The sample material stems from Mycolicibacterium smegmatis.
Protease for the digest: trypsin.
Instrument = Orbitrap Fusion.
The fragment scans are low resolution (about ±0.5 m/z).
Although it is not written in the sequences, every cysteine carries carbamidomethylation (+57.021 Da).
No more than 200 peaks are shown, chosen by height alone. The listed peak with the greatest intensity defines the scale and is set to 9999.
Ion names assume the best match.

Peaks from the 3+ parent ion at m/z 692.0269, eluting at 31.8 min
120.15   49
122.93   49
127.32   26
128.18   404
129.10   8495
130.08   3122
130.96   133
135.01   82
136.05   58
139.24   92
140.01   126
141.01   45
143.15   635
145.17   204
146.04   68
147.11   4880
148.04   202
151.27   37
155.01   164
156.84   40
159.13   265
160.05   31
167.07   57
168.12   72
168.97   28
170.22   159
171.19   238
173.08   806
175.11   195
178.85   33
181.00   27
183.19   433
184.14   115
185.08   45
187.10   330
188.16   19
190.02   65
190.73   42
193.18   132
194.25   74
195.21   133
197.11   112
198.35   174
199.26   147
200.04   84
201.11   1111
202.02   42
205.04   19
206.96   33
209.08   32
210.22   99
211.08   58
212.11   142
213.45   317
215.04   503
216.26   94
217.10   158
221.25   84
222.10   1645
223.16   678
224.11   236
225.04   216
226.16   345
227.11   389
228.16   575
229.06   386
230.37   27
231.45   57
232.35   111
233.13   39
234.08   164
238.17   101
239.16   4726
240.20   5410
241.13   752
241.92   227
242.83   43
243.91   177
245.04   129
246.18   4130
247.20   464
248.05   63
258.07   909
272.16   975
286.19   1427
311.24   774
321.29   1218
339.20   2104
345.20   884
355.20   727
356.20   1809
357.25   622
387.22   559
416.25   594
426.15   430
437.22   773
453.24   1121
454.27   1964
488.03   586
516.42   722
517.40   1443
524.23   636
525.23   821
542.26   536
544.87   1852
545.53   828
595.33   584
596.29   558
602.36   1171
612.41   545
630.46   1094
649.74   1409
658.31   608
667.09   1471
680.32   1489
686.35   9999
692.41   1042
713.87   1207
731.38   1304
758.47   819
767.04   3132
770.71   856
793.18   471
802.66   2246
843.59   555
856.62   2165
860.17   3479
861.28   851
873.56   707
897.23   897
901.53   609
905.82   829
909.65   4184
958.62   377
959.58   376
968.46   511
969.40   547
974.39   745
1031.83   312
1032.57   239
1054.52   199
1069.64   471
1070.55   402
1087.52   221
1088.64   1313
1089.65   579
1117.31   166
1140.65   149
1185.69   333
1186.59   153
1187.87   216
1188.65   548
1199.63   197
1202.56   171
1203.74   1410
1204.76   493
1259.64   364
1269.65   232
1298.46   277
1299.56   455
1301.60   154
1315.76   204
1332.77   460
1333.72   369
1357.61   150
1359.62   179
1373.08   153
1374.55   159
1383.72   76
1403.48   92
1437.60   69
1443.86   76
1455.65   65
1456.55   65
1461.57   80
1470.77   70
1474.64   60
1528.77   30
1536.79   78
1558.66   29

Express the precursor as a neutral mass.
First m/z − 1.00728, then × 3: 2073.059 Da.

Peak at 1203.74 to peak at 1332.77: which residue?
They sit 129.03 apart, and that matches glutamate (E) (residue mass 129.04).

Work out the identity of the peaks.
y1 +K 147.11, y2 +V 246.18, y3 +V 345.20, y3++ 173.08, y4 +A 416.25, y5 +T 517.40, y6 +I 630.46, y7 +K 758.47, y8 +D 873.56, y10++ +GT 516.42, y11 +G 1088.64, y11++ 544.87, y12 +D 1203.74, y12++ 602.36, y13 +E 1332.77, y13++ 667.09, y14++ +E 731.38, y15++ +A 767.04, y16++ +A 802.66, y17++ +D 860.17, y18++ +V 909.65, b3 +QKV 356.20, b5 +DA 542.26, y2-H2O 228.16, y6-H2O 612.41, y12-H2O 1185.69, b2-H2O 239.16, b2-NH3 240.20, b3-NH3 339.20, b4-H2O 453.24, b4-NH3 454.27, b5-H2O 524.23, b5-NH3 525.23, b6-H2O 595.33, b9-H2O 968.46, b9-NH3 969.40, b13-NH3 1299.56, b14-H2O++ 713.87, y1-H2O or b2++ 129.10, b13-H2O++ or y19+++ 649.74, precursor-H2O+++ 686.35, b3 isotope 357.25, y11 isotope 1089.65, y12-H2O isotope 1186.59, y12 isotope 1204.76, y13 isotope 1333.72

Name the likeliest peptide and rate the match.
QKVDAAEEDGGTDKITAVVK (secure, 99%)

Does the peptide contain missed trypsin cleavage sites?
2 missed: after K2 and K14.

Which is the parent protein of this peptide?
2-isopropylmalate synthase (leuA, I7GGA0), residues 495 to 514.

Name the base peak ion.
You are looking at precursor-H2O+++ at m/z 686.35, which corresponds to the whole peptide after loss of water.